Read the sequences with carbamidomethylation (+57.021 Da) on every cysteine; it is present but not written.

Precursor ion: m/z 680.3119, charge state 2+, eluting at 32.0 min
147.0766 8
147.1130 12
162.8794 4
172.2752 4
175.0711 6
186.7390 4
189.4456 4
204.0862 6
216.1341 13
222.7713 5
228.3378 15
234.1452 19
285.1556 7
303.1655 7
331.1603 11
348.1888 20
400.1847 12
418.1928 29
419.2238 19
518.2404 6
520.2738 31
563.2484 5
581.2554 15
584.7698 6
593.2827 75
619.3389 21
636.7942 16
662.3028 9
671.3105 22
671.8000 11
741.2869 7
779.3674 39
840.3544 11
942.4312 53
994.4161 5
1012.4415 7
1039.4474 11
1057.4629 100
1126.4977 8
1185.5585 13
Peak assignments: y9 = 1057.4629 | y10²⁺ = 593.2827 | y8 = 942.4312 | y7 = 779.3674 | y5 = 520.2738 | b4 = 418.1928 | parent-H2O²⁺ = 671.3105 | y6 = 619.3389 | y3 = 348.1888 | y4 = 419.2238 | y2 = 234.1452 | y11²⁺ = 636.7942 | b5 = 581.2554 | y2-H2O = 216.1341 | y10 = 1185.5585 | b4-H2O = 400.1847 | y1 = 147.1130 | b7 = 840.3544 | y3-NH3 = 331.1603 | y9-H2O = 1039.4474 | parent-NH3²⁺ = 671.8000 | a2 = 147.0766 | b6 = 741.2869 | b3 = 303.1655 | b9 = 1012.4415 | b3-H2O = 285.1556 | y10-NH3²⁺ = 584.7698 | b2 = 175.0711 | b5-H2O = 563.2484
Call: SSKDYCVTANSK (99%)
Monoisotopic mass: 1358.6136 Da
Mass error: -3.2 ppm
Matched intensity: 89%
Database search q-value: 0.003
From protein: L-lactate dehydrogenase A chain (Ldha, P06151)
Taxon: Mus musculus
Termini: one end was not made by the enzyme

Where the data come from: The sample is from Mus musculus. The study checks by N-glycoproteomics whether knocking out Fut8, the enzyme that adds core fucose, removes core fucosylation from mouse platelet proteins. Platelet lysates from healthy wild-type mice (n = 3) and Fut8 knockout mice (n = 3) were compared. Digestion: trypsin. Spectra from Orbitrap Exploris 480, fragmentation method HCD.